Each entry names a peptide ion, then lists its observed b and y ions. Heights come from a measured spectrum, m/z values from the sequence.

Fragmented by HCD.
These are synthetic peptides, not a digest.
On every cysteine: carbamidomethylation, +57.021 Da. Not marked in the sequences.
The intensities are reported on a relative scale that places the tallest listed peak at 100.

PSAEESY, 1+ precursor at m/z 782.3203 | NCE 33
385.17, 100 (b4)
514.21, 50 (b5)
256.13, 49 (b3)
185.09, 39 (b2)
601.25, 26 (b6)
182.08, 21 (y1)
269.11, 21 (y2)

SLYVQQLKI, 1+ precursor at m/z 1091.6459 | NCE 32
364.19, 100 (b3)
463.26, 51 (b4)
719.37, 32 (b6)
591.31, 26 (b5)
629.40, 21 (y5)
832.46, 21 (b7)
201.12, 20 (b2)
501.34, 17 (y4)
260.20, 14 (y2)
891.53, 11 (y7)
728.47, 10 (y6)
373.28, 7 (y3)

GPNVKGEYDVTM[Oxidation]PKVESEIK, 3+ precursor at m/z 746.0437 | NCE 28
870.92, 100 (y15 2+)
496.29, 41 (b5)
155.08, 32 (b2)
929.53, 30 (y8)
260.20, 28 (y2)
147.11, 20 (y1)
638.84, 17 (y11 2+)
988.97, 14 (b18 2+)
1041.52, 14 (y18 2+)
777.89, 12 (y13 2+)
465.27, 11 (y8 2+)
682.35, 9 (b7)
589.31, 7 (y10 2+)
605.31, 7 (y5)
842.41, 7 (y14 2+)
1045.51, 7 (b19 2+)
1059.51, 7 (b10)
1076.57, 7 (y9)
1177.61, 6 (y10)
476.27, 5 (y4)
704.38, 5 (y6)
845.42, 5 (b8)
553.31, 4 (b6)
696.36, 4 (y12 2+)
1307.59, 4 (b12)

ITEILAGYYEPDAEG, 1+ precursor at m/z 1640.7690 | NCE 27
488.20, 100 (y5)
1153.58, 75 (b10)
861.47, 72 (b8)
1024.54, 38 (b9)
641.39, 30 (b6)
457.27, 29 (b4)
698.41, 25 (b7)
1000.39, 23 (y9)
344.18, 20 (b3)
570.35, 18 (b5)
617.24, 15 (y6)
1071.43, 15 (y10)
780.30, 13 (y7)
943.37, 10 (y8)

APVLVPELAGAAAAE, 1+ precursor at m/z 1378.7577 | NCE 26
899.45, 100 (y10)
480.32, 48 (b5)
890.53, 25 (b9)
1018.59, 25 (b11)
1089.63, 25 (b12)
1160.67, 21 (b13)
381.25, 19 (b4)
819.50, 19 (b8)
1231.70, 13 (b14)
947.56, 11 (b10)
998.52, 7 (y11)
706.41, 6 (b7)
268.17, 4 (b3)
489.23, 3 (y6)
560.27, 3 (y7)
673.35, 3 (y8)
577.37, 2 (b6)
1111.60, 2 (y12)

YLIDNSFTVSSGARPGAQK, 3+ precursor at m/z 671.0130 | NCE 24
867.94, 100 (y17 2+)
811.40, 56 (y16 2+)
277.15, 45 (b2)
868.93, 44 (b17 2+)
753.89, 18 (y15 2+)
696.87, 9 (y14 2+)
653.35, 8 (y13 2+)
924.48, 8 (y18 2+)
579.81, 7 (y12 2+)
958.51, 6 (y10)
390.24, 4 (b3)
500.28, 3 (y5)
479.76, 2 (y10 2+)
505.27, 2 (b4)
529.29, 2 (y11 2+)
619.31, 2 (b5)
871.47, 2 (y9)
1057.57, 2 (y11)
1158.62, 2 (y12)
706.34, 1 (b6)

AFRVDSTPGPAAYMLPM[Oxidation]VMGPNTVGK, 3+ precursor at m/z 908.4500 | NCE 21
1146.56, 100 (y11)
573.79, 91 (y11 2+)
667.33, 51 (b13 2+)
789.39, 51 (b15 2+)
732.85, 46 (b14 2+)
585.80, 26 (b12 2+)
672.37, 26 (y7)
902.48, 26 (y9)
1577.78, 23 (b15)
777.39, 20 (b7)
204.13, 17 (y2)
630.33, 17 (y12 2+)
803.41, 11 (y8)
1259.65, 11 (y12)
550.28, 9 (b11 2+)
615.35, 9 (y6)
960.97, 9 (b18 2+)
973.98, 9 (y19 2+)
1026.49, 9 (b19 2+)
1464.69, 9 (b14)
303.20, 6 (y3)
695.85, 6 (y13 2+)
1333.65, 6 (b13)
1390.69, 6 (y13)
911.44, 3 (b17 2+)
931.46, 3 (b9)
1049.51, 3 (y10)
1099.55, 3 (b11)

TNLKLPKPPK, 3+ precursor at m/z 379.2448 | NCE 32
341.22, 100 (y3)
244.17, 28 (y2)
566.37, 22 (y5)
216.10, 17 (b2)
679.45, 13 (y6)
469.31, 11 (y4)
147.11, 10 (y1)
404.28, 5 (y7 2+)
329.18, 4 (b3)
460.82, 4 (y8 2+)
807.55, 4 (y7)
171.11, 3 (y3 2+)
283.69, 3 (y5 2+)
570.36, 3 (b5)
517.84, 2 (y9 2+)

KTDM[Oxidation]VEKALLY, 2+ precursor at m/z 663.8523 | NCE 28
573.32, 100 (b10 2+)
516.77, 86 (b9 2+)
295.17, 57 (y2)
1032.54, 51 (b9)
720.32, 37 (b6)
848.42, 27 (b7)
919.46, 27 (b8)
182.08, 26 (y1)
460.23, 26 (b8 2+)
591.28, 20 (b5)
345.18, 14 (b3)
1198.60, 11 (y10)
1097.55, 9 (y9)
1145.62, 8 (b10)
230.15, 7 (b2)
607.38, 7 (y5)
736.42, 7 (y6)
982.53, 6 (y8)
492.21, 5 (b4)
835.49, 5 (y7)
408.25, 3 (y3)
424.71, 2 (b7 2+)